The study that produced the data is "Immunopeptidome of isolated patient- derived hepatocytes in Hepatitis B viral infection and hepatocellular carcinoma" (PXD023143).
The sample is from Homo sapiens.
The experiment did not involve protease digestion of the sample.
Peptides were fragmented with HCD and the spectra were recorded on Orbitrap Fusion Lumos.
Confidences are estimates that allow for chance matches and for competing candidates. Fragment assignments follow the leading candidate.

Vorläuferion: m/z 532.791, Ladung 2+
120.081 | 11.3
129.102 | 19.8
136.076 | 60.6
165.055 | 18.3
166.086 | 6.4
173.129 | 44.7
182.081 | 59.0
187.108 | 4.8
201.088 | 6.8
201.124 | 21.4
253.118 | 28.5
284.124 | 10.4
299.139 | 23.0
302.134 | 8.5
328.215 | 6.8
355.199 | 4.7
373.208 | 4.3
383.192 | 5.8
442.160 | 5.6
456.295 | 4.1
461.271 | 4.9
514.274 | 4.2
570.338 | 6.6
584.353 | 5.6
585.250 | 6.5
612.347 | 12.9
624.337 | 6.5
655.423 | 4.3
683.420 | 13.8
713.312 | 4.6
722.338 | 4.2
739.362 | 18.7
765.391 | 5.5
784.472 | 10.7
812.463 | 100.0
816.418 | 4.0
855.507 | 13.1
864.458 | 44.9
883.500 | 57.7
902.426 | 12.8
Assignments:
mz,ion
182.081,y(1)
253.118,y(2)
765.391,y(6)
864.458,y(7)
201.124,b(2)
456.295,b(4)
570.338,b(5)
683.420,b(6)
812.463,b(7)
883.500,b(8)
173.129,a(2)
655.423,a(6)
784.472,a(7)
855.507,a(8)
201.088,internal EA
136.076,Imm-Y
Top candidate: TVVRNLEAY
Confidence: 99%
Modified residues: none
Elemental formula: C47H77N13O15
Calculated monoisotopic mass: 1063.5662 Da
Matched intensity: 69%
Bond coverage: 7 of 8
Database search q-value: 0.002